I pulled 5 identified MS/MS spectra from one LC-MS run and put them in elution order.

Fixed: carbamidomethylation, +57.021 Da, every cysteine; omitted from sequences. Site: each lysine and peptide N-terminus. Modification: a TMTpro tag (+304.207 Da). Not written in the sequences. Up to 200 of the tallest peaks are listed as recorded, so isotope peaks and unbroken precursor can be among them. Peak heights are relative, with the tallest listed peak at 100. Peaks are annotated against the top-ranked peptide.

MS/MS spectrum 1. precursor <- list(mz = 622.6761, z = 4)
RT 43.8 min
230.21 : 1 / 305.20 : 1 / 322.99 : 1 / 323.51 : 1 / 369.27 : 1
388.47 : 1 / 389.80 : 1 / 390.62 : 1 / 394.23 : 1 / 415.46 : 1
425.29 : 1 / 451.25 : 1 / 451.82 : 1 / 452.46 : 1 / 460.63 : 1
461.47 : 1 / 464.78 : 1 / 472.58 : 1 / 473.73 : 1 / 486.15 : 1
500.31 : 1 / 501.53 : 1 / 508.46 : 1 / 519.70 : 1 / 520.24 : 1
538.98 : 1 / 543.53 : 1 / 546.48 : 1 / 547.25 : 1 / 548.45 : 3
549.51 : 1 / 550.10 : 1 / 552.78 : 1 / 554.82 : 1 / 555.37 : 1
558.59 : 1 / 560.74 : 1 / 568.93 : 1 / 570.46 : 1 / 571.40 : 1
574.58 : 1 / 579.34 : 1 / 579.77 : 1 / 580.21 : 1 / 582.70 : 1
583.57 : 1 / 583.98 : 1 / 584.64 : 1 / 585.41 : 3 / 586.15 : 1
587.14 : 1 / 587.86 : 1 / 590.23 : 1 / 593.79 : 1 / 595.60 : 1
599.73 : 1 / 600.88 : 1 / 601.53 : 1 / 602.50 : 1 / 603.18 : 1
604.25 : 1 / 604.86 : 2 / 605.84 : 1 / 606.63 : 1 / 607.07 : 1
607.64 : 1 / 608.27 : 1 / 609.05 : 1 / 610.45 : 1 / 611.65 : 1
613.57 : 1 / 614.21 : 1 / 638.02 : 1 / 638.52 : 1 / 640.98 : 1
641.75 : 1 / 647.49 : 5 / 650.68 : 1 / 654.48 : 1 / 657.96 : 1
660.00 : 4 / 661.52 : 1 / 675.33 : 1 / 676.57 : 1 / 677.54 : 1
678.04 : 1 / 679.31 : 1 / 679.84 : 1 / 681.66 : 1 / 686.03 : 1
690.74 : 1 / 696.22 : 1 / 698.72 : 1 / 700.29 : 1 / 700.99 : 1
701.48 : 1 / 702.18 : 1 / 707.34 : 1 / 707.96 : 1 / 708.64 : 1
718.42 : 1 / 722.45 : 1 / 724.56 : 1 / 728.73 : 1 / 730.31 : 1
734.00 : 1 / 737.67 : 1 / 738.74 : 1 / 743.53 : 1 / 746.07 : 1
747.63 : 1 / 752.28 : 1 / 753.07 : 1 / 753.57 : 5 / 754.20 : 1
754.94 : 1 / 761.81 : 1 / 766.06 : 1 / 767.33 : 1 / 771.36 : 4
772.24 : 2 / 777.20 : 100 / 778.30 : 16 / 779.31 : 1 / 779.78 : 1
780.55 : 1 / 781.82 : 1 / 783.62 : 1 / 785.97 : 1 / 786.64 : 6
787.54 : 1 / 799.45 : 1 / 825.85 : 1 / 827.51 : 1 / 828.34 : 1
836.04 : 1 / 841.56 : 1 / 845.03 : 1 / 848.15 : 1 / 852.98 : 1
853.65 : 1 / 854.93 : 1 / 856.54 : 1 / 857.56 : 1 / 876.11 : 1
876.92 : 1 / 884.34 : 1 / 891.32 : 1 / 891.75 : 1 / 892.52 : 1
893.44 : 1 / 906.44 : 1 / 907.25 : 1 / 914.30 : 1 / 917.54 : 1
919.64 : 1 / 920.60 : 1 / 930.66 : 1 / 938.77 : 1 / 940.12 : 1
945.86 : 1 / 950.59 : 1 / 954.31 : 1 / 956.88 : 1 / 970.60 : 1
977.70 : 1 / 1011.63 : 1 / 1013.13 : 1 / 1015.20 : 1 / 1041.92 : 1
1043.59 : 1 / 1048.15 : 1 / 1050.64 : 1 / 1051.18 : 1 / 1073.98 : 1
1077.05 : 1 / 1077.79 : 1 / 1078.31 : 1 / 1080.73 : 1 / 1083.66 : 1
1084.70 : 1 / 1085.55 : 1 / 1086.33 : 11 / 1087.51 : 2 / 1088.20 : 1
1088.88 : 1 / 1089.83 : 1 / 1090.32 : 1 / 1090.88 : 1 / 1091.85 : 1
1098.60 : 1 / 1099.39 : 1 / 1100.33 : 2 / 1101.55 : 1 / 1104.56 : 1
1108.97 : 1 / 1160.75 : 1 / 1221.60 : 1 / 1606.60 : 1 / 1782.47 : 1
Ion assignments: 548.45 y2 +PK, 660.00 y6^2+, 585.41 b2^2+ +KK, 647.49 b6^3+, 549.51 y2 13C
Rank 1: KKPLKQPK (confidence 0.90)

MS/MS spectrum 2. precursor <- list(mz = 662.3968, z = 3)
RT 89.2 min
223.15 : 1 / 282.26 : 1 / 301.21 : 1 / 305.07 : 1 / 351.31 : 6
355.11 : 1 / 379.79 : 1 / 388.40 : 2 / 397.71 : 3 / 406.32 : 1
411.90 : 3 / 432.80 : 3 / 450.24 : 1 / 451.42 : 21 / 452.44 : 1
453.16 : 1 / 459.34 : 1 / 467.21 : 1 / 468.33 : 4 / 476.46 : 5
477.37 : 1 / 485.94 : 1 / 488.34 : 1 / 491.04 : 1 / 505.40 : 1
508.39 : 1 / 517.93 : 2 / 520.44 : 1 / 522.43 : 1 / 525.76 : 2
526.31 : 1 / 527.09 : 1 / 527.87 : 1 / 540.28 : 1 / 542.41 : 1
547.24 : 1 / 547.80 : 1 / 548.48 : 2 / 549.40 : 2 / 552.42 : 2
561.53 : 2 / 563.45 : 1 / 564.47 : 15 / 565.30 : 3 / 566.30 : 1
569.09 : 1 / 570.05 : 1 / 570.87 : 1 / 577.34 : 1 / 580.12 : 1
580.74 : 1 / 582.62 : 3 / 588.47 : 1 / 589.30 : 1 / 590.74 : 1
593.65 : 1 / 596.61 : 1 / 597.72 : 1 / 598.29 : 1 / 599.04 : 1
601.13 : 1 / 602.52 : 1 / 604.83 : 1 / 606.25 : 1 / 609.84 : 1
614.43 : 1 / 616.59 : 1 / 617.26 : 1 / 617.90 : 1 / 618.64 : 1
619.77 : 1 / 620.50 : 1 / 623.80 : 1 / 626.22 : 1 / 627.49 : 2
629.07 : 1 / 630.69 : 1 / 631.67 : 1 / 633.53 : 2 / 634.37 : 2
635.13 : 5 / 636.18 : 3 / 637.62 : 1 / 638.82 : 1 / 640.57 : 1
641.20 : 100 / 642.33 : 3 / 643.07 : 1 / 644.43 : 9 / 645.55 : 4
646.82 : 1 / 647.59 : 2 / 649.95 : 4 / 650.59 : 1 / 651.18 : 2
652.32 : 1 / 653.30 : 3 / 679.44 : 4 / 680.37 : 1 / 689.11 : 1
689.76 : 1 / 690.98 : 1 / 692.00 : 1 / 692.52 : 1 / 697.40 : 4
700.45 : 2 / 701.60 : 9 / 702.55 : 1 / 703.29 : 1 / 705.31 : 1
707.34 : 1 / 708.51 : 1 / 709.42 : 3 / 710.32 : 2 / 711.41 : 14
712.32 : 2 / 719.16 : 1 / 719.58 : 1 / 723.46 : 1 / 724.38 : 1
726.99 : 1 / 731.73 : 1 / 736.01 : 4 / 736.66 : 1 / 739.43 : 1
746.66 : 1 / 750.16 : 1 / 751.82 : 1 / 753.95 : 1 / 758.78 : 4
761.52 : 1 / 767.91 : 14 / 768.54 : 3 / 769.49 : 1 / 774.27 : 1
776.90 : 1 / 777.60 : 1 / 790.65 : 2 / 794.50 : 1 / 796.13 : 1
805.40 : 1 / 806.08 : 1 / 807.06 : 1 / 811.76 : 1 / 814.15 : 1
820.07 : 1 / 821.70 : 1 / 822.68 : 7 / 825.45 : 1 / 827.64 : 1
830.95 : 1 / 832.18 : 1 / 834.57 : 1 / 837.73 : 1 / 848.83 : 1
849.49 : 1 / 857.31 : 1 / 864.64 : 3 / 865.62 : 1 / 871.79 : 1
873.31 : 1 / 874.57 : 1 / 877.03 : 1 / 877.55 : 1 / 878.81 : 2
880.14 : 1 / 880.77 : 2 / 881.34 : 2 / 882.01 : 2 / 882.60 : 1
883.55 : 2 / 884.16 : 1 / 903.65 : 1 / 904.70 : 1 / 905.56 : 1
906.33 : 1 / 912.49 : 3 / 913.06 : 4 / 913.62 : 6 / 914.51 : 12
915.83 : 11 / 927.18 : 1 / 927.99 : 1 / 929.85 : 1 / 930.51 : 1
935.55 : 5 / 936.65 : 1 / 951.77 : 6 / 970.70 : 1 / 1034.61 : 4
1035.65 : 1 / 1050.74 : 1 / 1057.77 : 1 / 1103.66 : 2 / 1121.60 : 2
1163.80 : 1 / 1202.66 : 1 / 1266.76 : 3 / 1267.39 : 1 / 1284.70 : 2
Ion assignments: 451.42 y1 +K, 564.47 y2 +I, 701.60 y3 +H, 864.64 y4 +Y, 951.77 y5 +S, 476.46 y5^2+, 582.62 y7^2+ +LV, 709.42 b4, 822.68 b5 +I, 935.55 b6 +L, 468.33 b6^2+, 1034.61 b7 +V, 517.93 b7^2+, 561.53 b8^2+ +S, 711.41 b10^2+ +YH, 767.91 b11^2+ +I, 552.42 b8-18^2+, 1266.76 b9-18, 452.44 y1 13C, 565.30 y2 13C, 702.55 y3 13C, 865.62 y4 13C, 936.65 b6 13C, 1035.65 b7 13C
Rank 1: TVM(ox)GILVSYHIK (confidence 0.99)

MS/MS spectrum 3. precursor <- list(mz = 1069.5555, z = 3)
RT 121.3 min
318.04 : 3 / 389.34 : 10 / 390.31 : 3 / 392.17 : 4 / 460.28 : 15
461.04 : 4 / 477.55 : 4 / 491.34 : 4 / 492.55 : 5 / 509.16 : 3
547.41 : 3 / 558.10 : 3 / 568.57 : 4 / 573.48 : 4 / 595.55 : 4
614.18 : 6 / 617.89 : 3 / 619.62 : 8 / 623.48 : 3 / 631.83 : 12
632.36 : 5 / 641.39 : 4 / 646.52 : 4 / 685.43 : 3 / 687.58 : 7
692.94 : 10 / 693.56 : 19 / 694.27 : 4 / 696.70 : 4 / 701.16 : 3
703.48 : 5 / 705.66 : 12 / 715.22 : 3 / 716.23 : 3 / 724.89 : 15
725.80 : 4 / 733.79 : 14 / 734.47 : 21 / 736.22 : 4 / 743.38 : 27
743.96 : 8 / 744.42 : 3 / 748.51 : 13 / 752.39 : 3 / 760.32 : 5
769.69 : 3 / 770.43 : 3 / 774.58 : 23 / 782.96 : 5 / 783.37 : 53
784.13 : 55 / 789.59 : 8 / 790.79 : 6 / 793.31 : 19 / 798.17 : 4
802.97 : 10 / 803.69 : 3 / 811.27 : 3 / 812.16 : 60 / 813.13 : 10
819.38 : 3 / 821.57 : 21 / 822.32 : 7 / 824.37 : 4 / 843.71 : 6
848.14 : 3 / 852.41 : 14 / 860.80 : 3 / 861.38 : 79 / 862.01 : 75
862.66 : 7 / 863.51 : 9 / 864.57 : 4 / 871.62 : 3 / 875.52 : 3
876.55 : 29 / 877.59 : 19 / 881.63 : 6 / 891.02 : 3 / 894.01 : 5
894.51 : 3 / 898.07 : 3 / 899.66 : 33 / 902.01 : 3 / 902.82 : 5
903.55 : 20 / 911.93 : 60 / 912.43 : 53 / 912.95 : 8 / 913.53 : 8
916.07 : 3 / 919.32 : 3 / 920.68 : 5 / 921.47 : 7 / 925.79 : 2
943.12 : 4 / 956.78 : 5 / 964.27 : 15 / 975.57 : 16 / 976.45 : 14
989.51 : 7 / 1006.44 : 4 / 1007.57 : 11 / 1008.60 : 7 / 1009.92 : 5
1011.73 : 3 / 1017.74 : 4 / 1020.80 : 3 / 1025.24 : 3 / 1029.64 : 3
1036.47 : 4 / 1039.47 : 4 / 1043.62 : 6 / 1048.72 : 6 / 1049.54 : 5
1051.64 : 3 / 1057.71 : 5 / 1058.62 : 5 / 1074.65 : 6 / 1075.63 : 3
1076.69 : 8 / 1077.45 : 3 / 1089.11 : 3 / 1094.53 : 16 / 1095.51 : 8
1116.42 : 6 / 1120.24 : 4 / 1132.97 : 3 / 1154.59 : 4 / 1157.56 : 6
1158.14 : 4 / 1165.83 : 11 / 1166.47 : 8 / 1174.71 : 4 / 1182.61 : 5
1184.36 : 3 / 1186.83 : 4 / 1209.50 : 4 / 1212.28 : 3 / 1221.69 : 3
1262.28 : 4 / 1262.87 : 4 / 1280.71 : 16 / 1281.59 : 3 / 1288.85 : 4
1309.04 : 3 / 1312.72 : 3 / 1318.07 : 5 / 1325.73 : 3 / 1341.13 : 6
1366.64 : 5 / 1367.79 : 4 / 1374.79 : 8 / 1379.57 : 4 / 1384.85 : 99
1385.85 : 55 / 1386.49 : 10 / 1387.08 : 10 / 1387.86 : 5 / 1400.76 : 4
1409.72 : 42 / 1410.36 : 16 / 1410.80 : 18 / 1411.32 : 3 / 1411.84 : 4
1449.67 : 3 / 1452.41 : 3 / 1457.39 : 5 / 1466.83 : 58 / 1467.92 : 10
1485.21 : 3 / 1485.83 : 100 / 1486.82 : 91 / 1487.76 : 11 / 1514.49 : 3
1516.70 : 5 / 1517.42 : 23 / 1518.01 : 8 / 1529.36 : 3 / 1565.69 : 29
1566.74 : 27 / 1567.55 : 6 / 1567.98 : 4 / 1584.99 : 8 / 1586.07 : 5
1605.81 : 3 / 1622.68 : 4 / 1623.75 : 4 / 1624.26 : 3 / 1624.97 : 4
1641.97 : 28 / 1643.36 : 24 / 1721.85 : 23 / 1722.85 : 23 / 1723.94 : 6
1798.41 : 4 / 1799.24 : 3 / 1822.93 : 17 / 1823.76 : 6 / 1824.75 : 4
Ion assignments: 389.34 y3 +LTR, 460.28 y4 +A, 573.48 y5 +L, 789.59 y7 +SE, 876.55 y8 +S, 975.57 y9 +V, 1074.65 y10 +V, 1384.85 y13 +PNV, 692.94 y13^2+, 1485.83 y14 +T, 743.38 y14^2+, 1584.99 y15 +V, 793.31 y15^2+, 1641.97 y16 +G, 821.57 y16^2+, 899.66 y18^2+ +GV, 964.27 y19^2+ +E, 491.34 b2 +SV, 748.51 b5 +GAE, 863.51 b6 +D, 1007.57 b8 +GS, 1094.53 b9 +S, 1280.71 b10 +W, 1565.69 b13 +EGV, 812.16 b14^2+ +G, 1721.85 b15 +V, 861.38 b15^2+, 1822.93 b16 +T, 911.93 b16^2+, 1166.47 b21^2+, 784.13 y15-18^2+, 989.51 b8-18, 802.97 b14-18^2+, 852.41 b15-18^2+, 1409.72 b11 or b26^2+, 390.31 y3 13C, 864.57 b6 13C, 877.59 y8 13C, 1075.63 y10 13C, 1095.51 b9 13C, 1281.59 b10 13C, 1385.85 y13 13C, 1486.82 y14 13C, 1566.74 b13 13C, 1586.07 y15 13C, 1722.85 b15 13C, 1823.76 b16 13C
Rank 1: SVGAEDGSSWEGVGVTPNVVVSSELALTR (confidence 0.99)

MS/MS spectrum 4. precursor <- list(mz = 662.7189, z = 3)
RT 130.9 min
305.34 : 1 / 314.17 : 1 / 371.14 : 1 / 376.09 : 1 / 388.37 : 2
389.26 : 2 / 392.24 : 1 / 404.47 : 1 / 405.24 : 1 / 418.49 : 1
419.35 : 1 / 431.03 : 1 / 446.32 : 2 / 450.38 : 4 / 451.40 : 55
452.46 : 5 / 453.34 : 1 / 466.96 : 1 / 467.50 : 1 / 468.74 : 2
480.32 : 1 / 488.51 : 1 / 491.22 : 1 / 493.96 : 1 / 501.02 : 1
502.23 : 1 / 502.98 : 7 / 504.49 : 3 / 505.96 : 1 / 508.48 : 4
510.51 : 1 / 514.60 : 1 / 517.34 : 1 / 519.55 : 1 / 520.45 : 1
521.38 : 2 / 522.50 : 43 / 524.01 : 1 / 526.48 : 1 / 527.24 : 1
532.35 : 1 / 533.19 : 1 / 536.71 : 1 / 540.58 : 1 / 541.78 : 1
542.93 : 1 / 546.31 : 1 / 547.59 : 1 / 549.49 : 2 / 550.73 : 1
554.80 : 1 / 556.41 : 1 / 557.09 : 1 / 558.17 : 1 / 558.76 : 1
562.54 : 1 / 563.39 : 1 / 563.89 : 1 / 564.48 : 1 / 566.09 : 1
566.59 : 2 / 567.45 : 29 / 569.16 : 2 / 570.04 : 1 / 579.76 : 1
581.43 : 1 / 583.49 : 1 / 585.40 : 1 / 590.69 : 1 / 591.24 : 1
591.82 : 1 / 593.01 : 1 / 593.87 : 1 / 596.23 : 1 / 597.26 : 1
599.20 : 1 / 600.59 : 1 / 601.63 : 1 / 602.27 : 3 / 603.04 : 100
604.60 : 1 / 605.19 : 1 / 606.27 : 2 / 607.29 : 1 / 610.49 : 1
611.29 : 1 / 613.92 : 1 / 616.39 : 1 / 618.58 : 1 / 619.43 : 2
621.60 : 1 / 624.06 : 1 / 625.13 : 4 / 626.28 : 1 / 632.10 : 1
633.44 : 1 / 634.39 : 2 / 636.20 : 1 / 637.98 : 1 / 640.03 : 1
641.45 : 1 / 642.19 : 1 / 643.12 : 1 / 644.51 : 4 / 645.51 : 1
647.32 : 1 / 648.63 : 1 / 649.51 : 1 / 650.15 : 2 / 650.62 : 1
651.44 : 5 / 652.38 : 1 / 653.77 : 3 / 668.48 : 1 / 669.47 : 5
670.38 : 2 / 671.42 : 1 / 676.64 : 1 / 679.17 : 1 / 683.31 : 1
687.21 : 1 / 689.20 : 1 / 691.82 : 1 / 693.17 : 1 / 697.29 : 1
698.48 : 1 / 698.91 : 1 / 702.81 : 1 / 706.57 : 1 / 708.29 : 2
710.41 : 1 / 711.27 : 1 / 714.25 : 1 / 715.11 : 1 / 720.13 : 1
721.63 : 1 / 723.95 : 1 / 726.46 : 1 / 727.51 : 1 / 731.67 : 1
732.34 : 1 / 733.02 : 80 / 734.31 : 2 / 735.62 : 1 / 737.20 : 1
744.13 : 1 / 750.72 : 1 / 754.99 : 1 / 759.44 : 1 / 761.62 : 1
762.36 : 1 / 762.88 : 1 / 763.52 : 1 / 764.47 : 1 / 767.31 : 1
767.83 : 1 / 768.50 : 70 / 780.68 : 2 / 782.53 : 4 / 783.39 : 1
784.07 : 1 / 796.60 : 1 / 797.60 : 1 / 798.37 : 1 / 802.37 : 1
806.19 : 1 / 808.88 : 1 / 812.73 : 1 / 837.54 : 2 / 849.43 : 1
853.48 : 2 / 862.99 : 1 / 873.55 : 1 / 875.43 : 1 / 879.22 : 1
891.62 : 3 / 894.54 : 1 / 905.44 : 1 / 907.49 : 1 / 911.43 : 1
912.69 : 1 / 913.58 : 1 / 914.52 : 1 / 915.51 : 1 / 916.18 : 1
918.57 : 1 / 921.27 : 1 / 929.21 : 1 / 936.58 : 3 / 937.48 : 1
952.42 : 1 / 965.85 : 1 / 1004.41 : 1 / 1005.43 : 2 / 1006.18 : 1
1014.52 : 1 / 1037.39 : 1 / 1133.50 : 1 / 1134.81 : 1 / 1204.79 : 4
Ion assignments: 451.40 y1 +K, 522.50 y2 +A, 669.47 y3 +F, 782.53 y4 +L, 734.31 y10^2+, 891.62 b5, 502.98 b6^2+ +L, 567.45 b7^2+ +E, 1204.79 b8 +A, 603.04 b8^2+, 733.02 b10^2+ +LF, 768.50 b11^2+ +A, 504.49 y2-18, 651.44 y3-18, 452.46 y1 13C, 652.38 y3-18 13C, 670.38 y3 13C, 783.39 y4 13C
Rank 1: SQLEELEALFAK (confidence 0.99)

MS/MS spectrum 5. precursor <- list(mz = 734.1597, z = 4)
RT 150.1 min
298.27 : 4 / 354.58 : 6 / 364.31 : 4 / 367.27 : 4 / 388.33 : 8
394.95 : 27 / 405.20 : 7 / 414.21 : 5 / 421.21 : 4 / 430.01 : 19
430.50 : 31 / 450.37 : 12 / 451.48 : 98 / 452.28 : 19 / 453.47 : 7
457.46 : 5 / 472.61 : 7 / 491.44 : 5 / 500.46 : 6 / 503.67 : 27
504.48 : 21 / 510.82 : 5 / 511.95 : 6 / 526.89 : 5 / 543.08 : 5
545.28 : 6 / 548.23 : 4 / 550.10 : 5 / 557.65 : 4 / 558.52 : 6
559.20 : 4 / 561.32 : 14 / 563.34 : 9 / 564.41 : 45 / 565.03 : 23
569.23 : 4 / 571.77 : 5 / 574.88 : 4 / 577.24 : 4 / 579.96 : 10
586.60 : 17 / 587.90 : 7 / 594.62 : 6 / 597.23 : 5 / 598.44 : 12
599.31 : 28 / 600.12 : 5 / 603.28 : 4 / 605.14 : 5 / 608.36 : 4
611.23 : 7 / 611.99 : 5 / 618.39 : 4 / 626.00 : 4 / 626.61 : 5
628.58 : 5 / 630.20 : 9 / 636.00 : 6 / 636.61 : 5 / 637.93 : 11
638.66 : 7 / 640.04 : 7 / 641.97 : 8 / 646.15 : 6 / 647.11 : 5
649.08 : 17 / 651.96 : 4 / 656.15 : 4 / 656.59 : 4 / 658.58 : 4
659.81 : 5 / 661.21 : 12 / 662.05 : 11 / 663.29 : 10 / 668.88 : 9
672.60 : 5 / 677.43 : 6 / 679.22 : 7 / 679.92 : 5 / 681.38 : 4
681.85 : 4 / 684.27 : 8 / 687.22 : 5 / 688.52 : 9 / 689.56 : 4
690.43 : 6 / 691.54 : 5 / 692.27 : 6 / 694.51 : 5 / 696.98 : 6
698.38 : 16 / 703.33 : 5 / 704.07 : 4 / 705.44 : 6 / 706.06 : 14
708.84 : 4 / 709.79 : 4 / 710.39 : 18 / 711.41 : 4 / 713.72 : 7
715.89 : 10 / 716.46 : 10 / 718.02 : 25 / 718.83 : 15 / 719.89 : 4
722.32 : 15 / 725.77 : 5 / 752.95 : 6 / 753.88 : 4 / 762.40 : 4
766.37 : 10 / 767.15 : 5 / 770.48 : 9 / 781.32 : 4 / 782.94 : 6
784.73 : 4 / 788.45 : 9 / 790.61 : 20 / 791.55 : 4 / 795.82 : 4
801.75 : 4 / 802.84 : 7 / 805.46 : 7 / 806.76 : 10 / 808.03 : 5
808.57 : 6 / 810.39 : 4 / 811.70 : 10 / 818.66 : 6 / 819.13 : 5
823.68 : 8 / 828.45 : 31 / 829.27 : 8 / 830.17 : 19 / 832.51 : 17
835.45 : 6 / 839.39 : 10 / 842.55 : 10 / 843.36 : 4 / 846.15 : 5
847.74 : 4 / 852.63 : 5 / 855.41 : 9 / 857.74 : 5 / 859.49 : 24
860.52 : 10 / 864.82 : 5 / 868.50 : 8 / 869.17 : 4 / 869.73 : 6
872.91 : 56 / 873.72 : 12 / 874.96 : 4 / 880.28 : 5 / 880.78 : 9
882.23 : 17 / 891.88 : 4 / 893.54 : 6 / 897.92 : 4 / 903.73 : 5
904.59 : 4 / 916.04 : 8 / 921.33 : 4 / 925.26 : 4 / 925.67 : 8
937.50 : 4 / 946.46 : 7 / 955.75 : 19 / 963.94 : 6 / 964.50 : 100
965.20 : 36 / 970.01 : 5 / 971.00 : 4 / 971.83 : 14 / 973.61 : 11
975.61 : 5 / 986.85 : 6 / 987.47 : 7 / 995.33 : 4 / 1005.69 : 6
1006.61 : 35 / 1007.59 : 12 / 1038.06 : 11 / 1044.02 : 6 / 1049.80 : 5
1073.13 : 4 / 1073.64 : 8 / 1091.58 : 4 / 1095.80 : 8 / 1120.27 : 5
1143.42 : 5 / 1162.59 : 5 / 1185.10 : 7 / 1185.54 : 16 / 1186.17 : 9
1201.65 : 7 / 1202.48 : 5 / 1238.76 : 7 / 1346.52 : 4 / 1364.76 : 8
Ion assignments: 451.48 y1 +K, 564.41 y2 +L, 842.55 y4 +DY, 586.60 y7^2+ +SLE, 880.78 y12^2+, 964.50 y14^2+ +PA, 788.45 b5, 859.49 b6 +A, 430.50 b6^2+, 1006.61 b7 +F, 718.02 b11^2+, 832.51 b13^2+ +QT, 882.23 b14^2+ +V, 1185.54 b19^2+, 770.48 b5-18, 872.91 b14-18^2+, 843.36 y4 13C, 860.52 b6 13C, 1007.59 b7 13C
Rank 1: SVPAEAFPAFLQTVSLEDYLK (confidence 0.99)

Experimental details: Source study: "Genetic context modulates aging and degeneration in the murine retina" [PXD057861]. The specimen is from Mus musculus. The sample: material: retina; mixed conditions: nine mouse strains at 4, 12 and 18 months, both sexes, plus pooled carrier channel. Proteolysis: trypsin. Instrument used: Orbitrap Eclipse. Fragmentation used: CID. Fragment tolerance: 0.5 m/z.